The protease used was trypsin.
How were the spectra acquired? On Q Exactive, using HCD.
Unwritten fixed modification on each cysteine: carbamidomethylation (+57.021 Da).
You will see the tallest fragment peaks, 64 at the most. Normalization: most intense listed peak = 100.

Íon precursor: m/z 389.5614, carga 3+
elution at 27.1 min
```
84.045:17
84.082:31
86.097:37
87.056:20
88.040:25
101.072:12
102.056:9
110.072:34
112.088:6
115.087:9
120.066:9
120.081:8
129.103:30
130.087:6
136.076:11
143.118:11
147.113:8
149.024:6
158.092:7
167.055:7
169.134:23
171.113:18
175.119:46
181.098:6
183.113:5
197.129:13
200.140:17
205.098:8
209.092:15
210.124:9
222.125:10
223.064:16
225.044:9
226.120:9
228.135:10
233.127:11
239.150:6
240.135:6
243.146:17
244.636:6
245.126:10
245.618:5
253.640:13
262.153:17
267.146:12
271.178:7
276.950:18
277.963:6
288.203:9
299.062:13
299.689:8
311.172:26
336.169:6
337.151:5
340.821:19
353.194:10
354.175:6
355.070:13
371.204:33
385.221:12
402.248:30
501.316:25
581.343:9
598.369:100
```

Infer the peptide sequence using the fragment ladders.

From precursor m/z 389.5614 and charge 3+, the neutral mass comes to 1165.662 Da.

Starting from water plus a proton (19.018), the y series reads from the C-terminus:
y1 175.119: +156.101 = R
y2 288.203: +113.084 = L/I
y3 402.248: +114.045 = N
y4 501.316: +99.068 = V
y5 598.369: +97.053 = P
Step from the final y ion to the whole peptide (MH+): 568.30 = a stretch that the mass alone does not identify

b series | from N-terminus | start H+ (1.007):
b2 243.146: +242.139 = a gap (could be E + L/I, or K + N, in either order)
b3 371.204: +128.058 = Q

Between the cleavages of b 371.204 and y 598.369, by the precursor mass: 198.10 = a gap (could be P + T, in either order)

Partial sequence: <gap 242.139>Q<gap 198.10>PVNLR. Mass does not tell L from I, so L stands for either.

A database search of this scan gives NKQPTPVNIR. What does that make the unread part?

- NK: calculated 242.138, observed 242.139
- PT: calculated 198.100, observed 198.10
The whole peptide comes to 1165.657 Da, against 1165.662 measured.

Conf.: almost certain, 99%
What each peak is: 175.119 y1+ +R, 288.203 y2+ +I, 402.248 y3+ +N, 501.316 y4+ +V, 598.369 y5+ +P, 299.689 y5++, 243.146 b2+ +NK, 371.204 b3+ +Q, 158.092 y1-NH3+, 271.178 y2-NH3+, 385.221 y3-NH3+, 581.343 y5-NH3+, 226.120 b2-NH3+, 353.194 b3-H2O+, 354.175 b3-NH3+, 87.056 a1+, 311.172 PVN internal, 84.045 imm(Q-NH3), 84.082 imm(K-NH3), 86.097 imm(L/I), 101.072 imm(Q), 112.088 imm(R-NH3)